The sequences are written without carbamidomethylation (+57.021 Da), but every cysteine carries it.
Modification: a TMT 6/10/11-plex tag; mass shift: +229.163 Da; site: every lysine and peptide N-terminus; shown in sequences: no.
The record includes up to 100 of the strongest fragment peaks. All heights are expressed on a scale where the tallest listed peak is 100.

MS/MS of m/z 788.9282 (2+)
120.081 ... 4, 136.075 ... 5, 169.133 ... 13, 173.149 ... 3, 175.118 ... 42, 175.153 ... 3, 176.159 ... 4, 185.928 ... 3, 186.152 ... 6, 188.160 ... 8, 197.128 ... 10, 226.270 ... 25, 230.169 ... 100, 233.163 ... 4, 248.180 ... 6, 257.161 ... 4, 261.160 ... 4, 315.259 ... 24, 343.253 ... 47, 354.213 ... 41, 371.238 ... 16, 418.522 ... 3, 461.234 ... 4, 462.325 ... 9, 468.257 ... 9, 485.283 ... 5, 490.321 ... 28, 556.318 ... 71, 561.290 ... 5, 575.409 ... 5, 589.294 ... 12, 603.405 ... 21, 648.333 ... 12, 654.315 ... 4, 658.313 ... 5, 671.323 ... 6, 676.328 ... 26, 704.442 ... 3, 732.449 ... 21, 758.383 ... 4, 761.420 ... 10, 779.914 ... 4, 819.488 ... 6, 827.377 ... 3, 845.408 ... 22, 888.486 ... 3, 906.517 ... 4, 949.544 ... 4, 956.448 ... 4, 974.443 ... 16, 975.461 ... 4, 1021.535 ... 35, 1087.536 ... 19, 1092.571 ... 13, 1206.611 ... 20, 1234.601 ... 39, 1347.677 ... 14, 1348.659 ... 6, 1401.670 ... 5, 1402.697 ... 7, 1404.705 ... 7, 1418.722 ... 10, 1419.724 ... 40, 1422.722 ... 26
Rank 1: LFLESSDANPVR, 0.99
Mods: only the fixed ones | Chemical formula: C67[13C]4H114N17[15N]O22 | Monoisotopic mass: 1575.8460 Da | Intensity explained: 71% | Organism: Homo sapiens
Interpreted peaks:
| m/z | ion |
|---|---|
| 230.17 | tag ion |
| 556.32 | y5 |
| 343.25 | b1 |
| 175.12 | y1 |
| 354.21 | y3-NH3 |
| 1234.60 | y11 |
| 1021.54 | b7 |
| 490.32 | b2 |
| 315.26 | a1 |
| 845.41 | y8 |
| 732.45 | b4 |
| 603.41 | b3 |
| 1206.61 | b9 |
| 1087.54 | y10 |
| 371.24 | y3 |
| 974.44 | y9 |
| 169.13 | internal-PV-CO |
| 1092.57 | b8 |
| 197.13 | internal-PV |
| 468.26 | y4-NH3 |
| 462.33 | a2 |
| 819.49 | b5 |
| 485.28 | y4 |
| 575.41 | a3 |
| 758.38 | y7 |
| 261.16 | internal-FL |
| 120.08 | imm(F) |
| 654.32 | y6-NH3 |
| 257.16 | y2-NH3 |
| 779.91 | p-H2O++ |
| 956.45 | y9-H2O |
| 906.52 | b6 |
| 233.16 | internal-FL-CO |

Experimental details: Taxonomy: Homo sapiens. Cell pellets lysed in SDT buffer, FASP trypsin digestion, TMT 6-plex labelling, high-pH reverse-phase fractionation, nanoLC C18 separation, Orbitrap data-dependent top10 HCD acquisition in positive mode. Sample details: strain: SaOS-2; material: osteosarcoma cells; tmt mix: MST4 overexpression and empty vector control, three replicates each. Digestion was done with trypsin. Fragmentation: HCD; instrument: Orbitrap Fusion.